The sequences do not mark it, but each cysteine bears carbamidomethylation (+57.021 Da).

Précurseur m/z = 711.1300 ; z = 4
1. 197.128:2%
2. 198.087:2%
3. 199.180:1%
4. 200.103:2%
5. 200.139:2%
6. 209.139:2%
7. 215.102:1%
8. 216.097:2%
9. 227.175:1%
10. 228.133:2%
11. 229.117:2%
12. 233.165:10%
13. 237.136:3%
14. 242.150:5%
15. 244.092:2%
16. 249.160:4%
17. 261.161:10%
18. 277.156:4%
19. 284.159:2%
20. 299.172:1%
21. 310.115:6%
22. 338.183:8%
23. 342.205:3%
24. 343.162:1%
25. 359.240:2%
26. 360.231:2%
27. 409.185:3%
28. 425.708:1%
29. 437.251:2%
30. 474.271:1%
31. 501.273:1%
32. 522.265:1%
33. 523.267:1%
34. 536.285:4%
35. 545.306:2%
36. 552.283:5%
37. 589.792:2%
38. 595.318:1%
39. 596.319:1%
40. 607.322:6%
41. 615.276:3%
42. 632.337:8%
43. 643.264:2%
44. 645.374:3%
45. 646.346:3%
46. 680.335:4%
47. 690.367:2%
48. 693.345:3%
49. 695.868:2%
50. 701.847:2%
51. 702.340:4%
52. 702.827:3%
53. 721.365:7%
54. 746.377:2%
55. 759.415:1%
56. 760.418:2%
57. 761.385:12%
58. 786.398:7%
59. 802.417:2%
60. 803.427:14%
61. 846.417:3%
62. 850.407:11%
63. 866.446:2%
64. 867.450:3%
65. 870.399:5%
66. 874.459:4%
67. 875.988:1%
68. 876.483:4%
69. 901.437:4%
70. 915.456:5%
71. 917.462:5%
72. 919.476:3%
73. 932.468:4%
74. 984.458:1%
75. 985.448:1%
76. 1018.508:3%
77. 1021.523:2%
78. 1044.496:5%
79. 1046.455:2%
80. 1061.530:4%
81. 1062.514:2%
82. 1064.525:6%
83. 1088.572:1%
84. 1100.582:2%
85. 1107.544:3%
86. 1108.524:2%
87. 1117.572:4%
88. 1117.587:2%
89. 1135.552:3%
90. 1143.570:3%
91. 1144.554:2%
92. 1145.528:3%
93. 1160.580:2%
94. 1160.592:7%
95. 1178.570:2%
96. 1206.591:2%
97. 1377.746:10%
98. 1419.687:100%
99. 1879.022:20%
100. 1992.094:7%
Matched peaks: y16^2 at 875.99; y18 at 1879.02; y19 at 1992.09; b2 at 237.14; b5 at 536.29; b6 at 607.32; b7 at 721.37; b8 at 850.41; b8^2 at 425.71; b12 at 1178.57; b12^2 at 589.79; b12-H2O at 1160.58; a2 at 209.14
Interpretation: HVIDAANELGASQVHLVYGHGGDLLKK [highly likely]
Chemical formula: C126H201N37O38
Share of listed intensity explained: 15%
Bond coverage: 8 of 26
Precursor neutral mass: 2840.491 Da
Order taken from the database: H1-V2, I3-A5, G10-A11, Q13-K27

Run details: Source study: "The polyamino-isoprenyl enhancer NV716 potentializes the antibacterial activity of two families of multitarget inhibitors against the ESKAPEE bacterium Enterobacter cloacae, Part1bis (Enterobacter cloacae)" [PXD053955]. The sample was taken from Enterobacter cloacae. Recorded for this sample: strain: ATCC 23355; material: cell lysate; extract: streptavidin enrichment of click-labelled proteins. The digestion used trypsin. The mass spectrometer used for acquisition was Q Exactive Plus. Processing: isotope clusters collapsed and converted to charge 1; other peaks left as measured.